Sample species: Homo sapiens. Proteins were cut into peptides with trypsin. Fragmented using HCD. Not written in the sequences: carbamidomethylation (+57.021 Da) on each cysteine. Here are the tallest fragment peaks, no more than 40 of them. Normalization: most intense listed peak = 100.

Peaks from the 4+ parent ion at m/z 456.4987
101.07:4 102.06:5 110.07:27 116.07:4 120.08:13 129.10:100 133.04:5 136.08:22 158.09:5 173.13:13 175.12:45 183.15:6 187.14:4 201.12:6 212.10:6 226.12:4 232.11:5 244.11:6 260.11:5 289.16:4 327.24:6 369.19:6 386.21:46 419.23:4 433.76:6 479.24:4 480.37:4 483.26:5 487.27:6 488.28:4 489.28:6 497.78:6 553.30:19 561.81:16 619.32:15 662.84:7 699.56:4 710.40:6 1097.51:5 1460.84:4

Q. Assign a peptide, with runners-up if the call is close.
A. KVVCVDQQRPNIPNR
Chance of being right: 0.99

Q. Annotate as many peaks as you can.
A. 175.12 -> y1 | 289.16 -> y2 | 386.21 -> y3 | 710.40 -> y6 | 433.76 -> y7^2 | 497.78 -> y8^2 | 561.81 -> y9^2 | 619.32 -> y10^2 | 327.24 -> b3 | 487.27 -> b4 | 662.84 -> b11^2 | 158.09 -> y1-NH3 | 369.19 -> y3-NH3 | 553.30 -> y9-NH3^2 | 212.10 -> int PN | 232.11 -> int VC-CO | 260.11 -> int VC | 101.07 -> imm. Q | 133.04 -> imm. C(cam)

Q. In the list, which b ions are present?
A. b3, b4 and b11.

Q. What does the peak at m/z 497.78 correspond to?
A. What appears at m/z 497.78 is y8^2, namely the last 8 residues (QRPNIPNR), charge 2+.